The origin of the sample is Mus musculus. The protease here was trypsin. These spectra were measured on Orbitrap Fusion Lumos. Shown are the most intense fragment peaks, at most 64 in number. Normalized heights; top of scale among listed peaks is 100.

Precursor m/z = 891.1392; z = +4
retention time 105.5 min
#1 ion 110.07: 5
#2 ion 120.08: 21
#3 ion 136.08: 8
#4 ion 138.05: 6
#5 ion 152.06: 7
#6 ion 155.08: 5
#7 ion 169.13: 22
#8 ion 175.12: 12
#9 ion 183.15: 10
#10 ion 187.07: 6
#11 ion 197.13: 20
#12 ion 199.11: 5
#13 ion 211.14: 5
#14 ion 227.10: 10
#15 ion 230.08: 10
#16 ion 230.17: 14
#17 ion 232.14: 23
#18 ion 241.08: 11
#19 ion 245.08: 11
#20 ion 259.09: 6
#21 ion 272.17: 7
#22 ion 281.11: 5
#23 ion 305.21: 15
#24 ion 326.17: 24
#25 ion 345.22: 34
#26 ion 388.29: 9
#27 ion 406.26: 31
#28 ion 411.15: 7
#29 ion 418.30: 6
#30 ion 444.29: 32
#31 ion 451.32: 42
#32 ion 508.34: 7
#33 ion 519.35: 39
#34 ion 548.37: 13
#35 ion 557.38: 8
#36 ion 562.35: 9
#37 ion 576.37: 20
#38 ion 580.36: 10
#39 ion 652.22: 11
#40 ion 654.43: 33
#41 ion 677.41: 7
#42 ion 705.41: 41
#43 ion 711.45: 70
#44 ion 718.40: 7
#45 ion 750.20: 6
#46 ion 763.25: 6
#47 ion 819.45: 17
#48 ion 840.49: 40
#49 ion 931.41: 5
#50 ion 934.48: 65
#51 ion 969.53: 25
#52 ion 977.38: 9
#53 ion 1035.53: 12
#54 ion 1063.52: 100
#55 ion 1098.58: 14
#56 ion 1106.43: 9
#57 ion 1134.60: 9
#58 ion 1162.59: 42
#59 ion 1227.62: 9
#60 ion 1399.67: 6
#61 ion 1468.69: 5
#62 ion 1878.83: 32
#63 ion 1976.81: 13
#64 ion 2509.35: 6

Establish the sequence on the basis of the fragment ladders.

With a charge of 4+, the precursor at m/z 891.1392 amounts to 3560.528 Da as a neutral molecule.

y series, reading in from the C-terminus, initial value water plus a proton (19.018):
y1 175.12: +156.10 = R
y2 232.14: +57.02 = G
y3 345.22: +113.08 = L/I
y4 444.29: +99.07 = V
y5 557.38: +113.09 = L/I
y6 654.43: +97.05 = P
y7 711.45: +57.02 = G
y8 840.49: +129.04 = E
y9 969.53: +129.04 = E
y10 1098.58: +129.05 = E
y11 1227.62: +129.04 = E
y13 1399.67: +172.05 = a gap, perhaps D + G
MH+ minus the last y ion: 2161.86 = an unread stretch

b-ion ladder, read starting at the N-terminus, from a single proton (1.007):
b1 406.26: +405.25 = T with the terminal +304.21
b2 519.35: +113.09 = L/I
b3 576.37: +57.02 = G
b4 705.41: +129.04 = E
b5 819.45: +114.04 = N
b6 934.48: +115.03 = D
b7 1063.52: +129.04 = E
b8 1162.59: +99.07 = V

Across the two ladders, b 1162.59 to the complement of y 1399.67: 1000.28 = an unread stretch

Together the steps give (tmtpro)-TLGENDEV[1000.28][172.05]EEEEGPLVLGR, with each open stretch written as its mass. Any L could be I.

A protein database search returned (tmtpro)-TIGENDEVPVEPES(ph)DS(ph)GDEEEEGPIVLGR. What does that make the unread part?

1000.28: PVEPES(ph)DS(ph), 1000.283 by calculation
172.05: GD, 172.048 by calculation
Calculated mass 3560.529 Da; observed 3560.528 Da.

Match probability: 99%
Explained peaks:
mz,ion
155.08,internal-GP
169.13,internal-VP-CO
175.12,y1
183.15,internal-PI-CO
187.07,internal-GE
197.13,internal-VP
199.11,internal-EP-CO
211.14,internal-PI
227.10,internal-EP
230.08,internal-ND
232.14,y2
241.08,internal-EE-H2O
245.08,internal-DE
259.09,internal-EE
305.21,whole tag
326.17,internal-EVP
345.22,y3
406.26,b1
444.29,y4
519.35,b2
548.37,a3
557.38,y5
576.37,b3
654.43,y6
677.41,a4
705.41,b4
711.45,y7
819.45,b5
840.49,y8
934.48,b6
969.53,y9
1035.53,a7
1063.52,b7
1098.58,y10
1134.60,a8
1162.59,b8
1227.62,y11
1399.67,y13
1468.69,y14-H3PO4
1976.81,y18-H3PO4